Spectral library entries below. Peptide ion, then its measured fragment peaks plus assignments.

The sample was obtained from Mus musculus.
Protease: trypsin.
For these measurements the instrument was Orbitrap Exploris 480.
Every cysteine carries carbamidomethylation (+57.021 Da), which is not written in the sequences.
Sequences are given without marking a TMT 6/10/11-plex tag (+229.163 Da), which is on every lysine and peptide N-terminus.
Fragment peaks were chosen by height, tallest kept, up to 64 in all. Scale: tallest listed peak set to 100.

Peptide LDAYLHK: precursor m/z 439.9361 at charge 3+
[
110.071(59.77) "imm H"
118.733(1.06)
119.050(1.63)
120.081(1.55)
132.141(1.29)
136.076(51.37) "imm Y"
156.077(4.79)
156.139(2.37)
166.062(2.34)
173.870(1.01)
188.159(1.96)
211.660(1.15)
219.152(1.47)
223.156(1.27) "int(LH-CO)"
229.168(1.44)
230.141(1.51)
230.170(32.37) "whole tag"
234.126(1.58)
234.167(2.33)
248.185(5.40)
251.152(2.41) "int(LH)"
251.248(29.86)
255.261(28.20)
259.275(32.01)
261.268(40.58)
313.241(1.71)
313.712(2.75) "y3(2+)"
330.270(1.28)
331.214(1.92)
331.258(2.13)
355.207(1.27)
356.211(2.95)
359.207(7.10)
375.274(1.40)
376.275(68.65) "y1"
381.160(1.24)
386.261(1.76)
388.240(1.71)
397.470(1.44)
415.230(1.41)
416.234(36.13)
435.294(1.85)
473.328(1.57)
480.761(1.68)
495.323(1.37) "y2-H2O"
500.323(2.01)
501.323(37.77) "a3"
504.321(1.50)
513.333(100.00) "y2"
528.324(2.36)
529.318(88.62) "b3"
573.314(2.91)
626.420(5.78) "y3"
648.397(2.69)
664.385(28.78) "a4"
691.404(2.00)
692.381(59.13) "b4"
777.470(3.20) "a5"
782.210(1.63)
789.477(2.64) "y4"
805.467(11.60) "b5"
1082.562(2.21)
]
Est. probability: 85%

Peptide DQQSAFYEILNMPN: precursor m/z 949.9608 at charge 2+
[
110.071(91.06)
120.081(48.07) "imm F"
133.061(9.03) "y1"
136.075(41.53) "imm Y"
167.081(8.01)
169.060(6.56)
169.098(6.76)
187.108(8.29)
187.145(6.08)
197.130(9.11)
200.140(6.18)
203.066(8.97)
212.103(18.19) "y2-H2O"
213.087(12.21) "y2-NH3"
215.139(6.36)
217.137(11.40)
228.134(10.67)
230.113(87.99) "y2"
230.171(26.86) "whole tag"
248.182(8.83)
251.247(54.69)
253.241(39.38)
255.262(35.72)
257.254(33.74)
261.269(43.80)
262.150(7.03)
283.105(7.38)
283.142(5.92)
293.114(13.46)
319.698(7.15)
328.189(6.78)
333.692(30.96)
335.672(5.94)
344.679(5.58)
345.197(6.81) "b1"
359.172(9.26)
361.155(6.82) "y3"
371.191(15.44)
376.276(17.77)
376.716(7.29)
463.227(11.99)
489.368(12.77)
496.260(8.50)
501.325(9.70)
529.320(53.08)
577.279(15.17)
601.315(9.91) "b3"
602.442(10.13)
666.378(18.54)
688.343(23.55) "b4"
731.386(14.12) "a5"
735.284(8.06)
759.384(66.89) "b5"
780.421(86.72)
805.386(10.88)
806.399(7.98)
905.470(9.93)
906.455(85.21) "b6"
1008.532(100.00)
1009.564(9.45)
1069.518(35.91) "b7"
1198.557(99.61) "b8"
1199.581(11.26)
1311.657(19.23) "b9"
]
Est. probability: 99%

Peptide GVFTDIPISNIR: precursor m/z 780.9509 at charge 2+
[
110.071(10.91)
116.071(2.59)
120.081(14.35) "imm F"
136.076(8.06)
175.119(24.40) "y1"
175.155(3.62)
183.149(9.42) "int(IP-CO)"
188.160(5.24)
200.140(3.32)
202.083(5.10) "int(SN)"
211.143(6.09) "int(IP)"
230.170(36.49) "whole tag"
248.181(6.98)
251.248(73.48)
259.197(5.91) "a1"
259.275(30.35)
271.176(5.86) "y2-NH3"
280.166(2.91) "int(PIS-H2O)"
287.192(23.09) "b1"
288.200(3.12) "y2"
298.176(6.11) "int(PIS)"
303.175(4.08)
315.168(7.59) "int(ISN)"
358.266(21.92) "a2"
364.151(3.61) "int(FTD)"
385.216(5.30) "y3-NH3"
386.262(21.34) "b2"
402.246(2.97) "y3"
408.273(2.80)
412.219(6.63) "int(PISN)"
472.253(4.17) "y4-NH3"
489.279(4.91) "y4"
502.152(2.70)
505.339(3.65) "a3"
525.307(4.70) "int(PISNI)"
533.329(10.90) "b3"
634.375(4.85) "b4"
677.414(3.96)
682.387(9.88) "y6-NH3"
699.414(23.62) "y6"
705.381(2.53)
749.403(94.16) "b5"
772.449(6.47)
795.486(8.06)
812.499(59.21) "y7"
834.492(3.77) "a6"
862.488(36.31) "b6"
927.504(3.89)
928.525(5.59)
959.541(8.66) "b7"
1024.696(3.14)
1028.582(5.49) "y9"
1160.669(2.62)
1175.653(6.09) "y10"
1176.643(14.90)
1184.743(4.83)
1274.710(8.51) "y11"
1331.749(2.57)
1332.735(11.48)
1387.772(8.68)
1388.756(4.86)
1404.784(13.16)
1405.772(100.00)
1436.826(4.74)
]
Est. probability: 99%

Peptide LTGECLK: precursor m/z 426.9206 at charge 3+
[
110.071(6.56)
116.016(8.30)
133.043(24.28) "imm C(cam)"
135.843(2.73)
155.065(3.86)
210.080(10.27)
230.170(51.27) "whole tag"
246.129(4.06)
246.165(7.20)
248.181(100.00)
251.248(32.89)
255.261(67.53)
259.275(26.46)
261.269(40.62)
315.261(8.18) "a1"
331.164(3.39)
343.255(15.23) "b1"
356.519(3.95)
376.276(85.06) "y1"
444.303(20.19) "b2"
473.323(5.84) "a3"
483.314(4.33) "b3-H2O"
486.252(9.13)
489.359(42.97) "y2"
501.323(39.58) "b3"
602.374(22.50) "a4"
630.363(44.19) "b4"
647.399(4.76)
649.391(5.37) "y3"
699.387(8.81)
718.370(5.08)
762.399(10.89)
863.698(5.38)
]
Est. probability: 99%

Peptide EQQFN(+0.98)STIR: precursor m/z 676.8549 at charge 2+
[
112.087(4.30) "imm R-NH3"
116.071(4.39)
120.081(12.32) "imm F"
156.113(4.02)
158.092(9.42) "y1-NH3"
175.119(48.02) "y1"
176.160(2.82)
187.144(5.55)
188.159(5.30)
230.170(45.13) "whole tag"
240.097(3.68)
248.180(4.43)
251.248(74.99)
255.261(90.04)
257.124(3.78)
257.255(86.77)
261.268(100.00)
263.103(3.97)
271.175(9.91) "y2-NH3"
284.160(3.00)
288.202(5.80) "y2"
290.145(3.84)
308.168(3.93)
331.218(13.78) "a1"
359.214(19.05) "b1"
389.251(2.77) "y3"
432.258(3.53)
458.273(3.84) "y4-H2O"
476.282(75.04) "y4"
487.271(18.02) "b2"
504.297(5.77)
574.286(2.64) "y5-NH3"
587.330(8.77) "a3"
591.308(4.62) "y5"
615.331(33.99) "b3"
654.846(6.25)
734.402(5.10) "a4"
738.378(7.11) "y6"
762.396(11.74) "b4"
805.442(4.04)
866.440(9.84) "y7"
877.425(56.19) "b5"
917.528(8.41)
936.457(3.36) "a6"
946.439(8.66) "b6-H2O"
964.458(17.41) "b6"
976.469(6.59)
994.491(21.68) "y8"
1003.472(2.93)
1021.478(7.58)
1037.514(8.92) "a7"
1047.496(16.32) "b7-H2O"
1065.505(17.77) "b7"
1123.533(13.50)
1150.581(4.61)
1151.555(3.25)
1177.552(6.86)
1178.568(9.92)
1179.556(7.81)
1194.562(28.33)
1195.571(93.79)
1195.879(3.03)
1198.574(25.76)
1334.680(15.52)
]
Est. probability: 99%

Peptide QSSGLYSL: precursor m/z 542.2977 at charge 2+
[
119.049(5.52)
120.081(6.60)
120.766(2.27)
123.184(2.22)
132.102(20.75) "y1"
136.076(83.74) "imm Y"
173.129(14.33)
175.464(2.51)
178.904(2.39)
199.182(2.97)
201.124(4.45) "y2-H2O"
219.134(21.41) "y2"
223.109(5.06) "int(YS-CO)"
230.170(11.24) "whole tag"
251.103(4.20) "int(YS)"
251.248(9.86)
255.262(11.61)
257.255(15.70)
261.269(16.33)
330.235(6.99) "a1"
349.183(3.19)
358.230(11.07) "b1"
445.263(5.16) "b2"
514.287(3.62) "b3-H2O"
532.295(14.26) "b3"
561.324(8.25) "a4"
571.311(8.61) "b4-H2O"
589.314(100.00) "b4"
592.303(4.93)
663.344(4.55)
674.404(52.73) "a5"
702.398(57.08) "b5"
739.342(4.01)
865.468(4.94) "b6"
923.800(4.29)
]
Est. probability: 99%